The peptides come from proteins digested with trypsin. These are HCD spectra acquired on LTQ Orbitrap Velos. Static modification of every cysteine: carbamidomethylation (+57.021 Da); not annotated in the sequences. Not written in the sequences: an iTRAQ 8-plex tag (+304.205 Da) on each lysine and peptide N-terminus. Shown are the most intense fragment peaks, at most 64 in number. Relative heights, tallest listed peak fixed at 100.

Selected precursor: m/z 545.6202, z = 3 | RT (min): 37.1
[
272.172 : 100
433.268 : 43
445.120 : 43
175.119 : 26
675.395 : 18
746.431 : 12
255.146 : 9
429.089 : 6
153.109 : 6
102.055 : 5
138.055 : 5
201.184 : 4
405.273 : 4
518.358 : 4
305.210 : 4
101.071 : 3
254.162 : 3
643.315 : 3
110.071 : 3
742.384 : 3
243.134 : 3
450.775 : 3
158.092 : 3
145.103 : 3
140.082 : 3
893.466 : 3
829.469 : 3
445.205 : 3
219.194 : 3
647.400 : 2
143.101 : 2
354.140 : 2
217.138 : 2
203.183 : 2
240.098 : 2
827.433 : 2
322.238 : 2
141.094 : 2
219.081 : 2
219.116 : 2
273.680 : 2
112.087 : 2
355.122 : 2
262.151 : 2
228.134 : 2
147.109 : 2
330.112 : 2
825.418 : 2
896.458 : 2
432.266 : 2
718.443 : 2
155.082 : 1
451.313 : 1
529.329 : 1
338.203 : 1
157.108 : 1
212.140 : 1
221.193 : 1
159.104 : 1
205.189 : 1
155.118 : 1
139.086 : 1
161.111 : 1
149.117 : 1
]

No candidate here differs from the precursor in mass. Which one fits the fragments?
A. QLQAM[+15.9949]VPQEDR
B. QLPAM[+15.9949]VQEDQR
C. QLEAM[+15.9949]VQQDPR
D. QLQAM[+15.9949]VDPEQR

(C)

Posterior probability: 0.99
Assigned peaks: 175.12: y1 | 272.17: y2 | 643.32: y5 | 742.38: y6 | 445.21: y7++ | 433.27: b1 | 675.40: b3 | 746.43: b4 | 893.47: b5 | 157.11: y1-H2O | 158.09: y1-NH3 | 254.16: y2-H2O | 255.15: y2-NH3 | 825.42: y7-CH4SO | 896.46: y8-CH4SO | 529.33: b2-NH3 | 829.47: b5-CH4SO | 405.27: a1 | 518.36: a2 | 647.40: a3 | 718.44: a4 | 219.08: int(AM[+15.9949]) | 228.13: int(VQ) | 243.13: int(LE) | 101.07: imm. Q | 102.06: imm. E | 112.09: imm. R-NH3 | 305.21: whole tag